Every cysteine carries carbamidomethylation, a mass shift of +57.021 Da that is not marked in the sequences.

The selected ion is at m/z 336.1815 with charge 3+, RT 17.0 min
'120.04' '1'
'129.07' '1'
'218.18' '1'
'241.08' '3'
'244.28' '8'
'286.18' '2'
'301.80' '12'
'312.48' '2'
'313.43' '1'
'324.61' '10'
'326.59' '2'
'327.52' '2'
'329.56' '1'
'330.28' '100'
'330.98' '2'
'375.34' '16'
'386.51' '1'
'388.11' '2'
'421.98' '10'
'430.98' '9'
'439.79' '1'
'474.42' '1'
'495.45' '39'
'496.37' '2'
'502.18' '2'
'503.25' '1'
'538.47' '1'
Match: QEFDRLAK 0.99
Modifications: none; Molecular formula: C44H71N13O14; Matched intensity: 68%; Backbone bonds with an ion: 4 of 7; Protein match: Small ribosomal subunit protein bS6 (rpsF, P21468); Protein positions: 73-80; Observed mass: 1005.523 Da; Peptide ends: one end was not made by the enzyme; Order taken from the database: Q1-E2, L6-K8
Fragment matches: 241.08 [b2-NH3] | 244.28 [y4^2] | 301.80 [y5^2] | 330.28 [precursor-H2O^3] | 330.98 [y3] | 375.34 [y6^2] | 421.98 [b7-H2O^2] | 430.98 [b7^2 or y7-H2O^2]

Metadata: Organism of origin: Bacillus subtilis subsp. subtilis str. 168. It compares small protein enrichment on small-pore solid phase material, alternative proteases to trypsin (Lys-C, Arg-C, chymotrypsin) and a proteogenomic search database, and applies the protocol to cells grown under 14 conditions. The proteins were cleaved with trypsin. Which fragmentation method? CID. Fragment m/z values are accurate only to about 0.5.